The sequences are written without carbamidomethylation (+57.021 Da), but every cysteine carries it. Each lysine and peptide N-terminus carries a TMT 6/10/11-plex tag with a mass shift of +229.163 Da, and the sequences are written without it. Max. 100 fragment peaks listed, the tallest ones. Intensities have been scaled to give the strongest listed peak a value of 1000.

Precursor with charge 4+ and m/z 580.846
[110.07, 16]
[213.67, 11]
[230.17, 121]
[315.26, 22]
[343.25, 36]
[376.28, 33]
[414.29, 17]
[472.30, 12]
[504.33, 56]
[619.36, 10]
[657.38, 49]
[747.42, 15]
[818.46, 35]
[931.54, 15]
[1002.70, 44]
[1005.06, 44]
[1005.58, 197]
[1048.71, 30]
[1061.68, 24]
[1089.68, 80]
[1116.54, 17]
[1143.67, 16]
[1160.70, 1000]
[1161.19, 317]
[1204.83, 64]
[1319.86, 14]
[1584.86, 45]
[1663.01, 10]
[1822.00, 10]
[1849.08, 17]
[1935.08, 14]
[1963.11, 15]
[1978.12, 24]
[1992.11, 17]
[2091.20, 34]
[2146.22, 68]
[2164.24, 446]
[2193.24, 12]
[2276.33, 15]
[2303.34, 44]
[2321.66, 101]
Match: LEGENTQDKNKK (prob. 0.90)
Mods: only the fixed ones
Chemical formula: C89[13C]16H178N22[15N]4O31
Matched intensity: 12%
Cleavages seen: 6 of 11
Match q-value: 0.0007
Protein: Staphylococcal nuclease domain-containing protein 1 (SND1, Q7KZF4)
Protein positions: 378-389
Precursor neutral mass: 2319.355 Da
Identified fragments: {"tag ion": 230.17, "a1": 315.26, "b1": 343.25, "y1": 376.28, "b2": 472.30, "b8": 1116.54, "y4": 1204.83, "y5": 1319.86, "y8": 1663.01, "y10": 1849.08, "y11": 1978.12}

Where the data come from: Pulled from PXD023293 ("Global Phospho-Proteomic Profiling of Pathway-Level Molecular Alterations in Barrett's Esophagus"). Sample organism: Homo sapiens. The protein sample was treated with trypsin for digestion. What were the spectra measured on? Q Exactive HF-X. Fragment m/z values are singly charged equivalents where a charge could be assigned, and as recorded otherwise.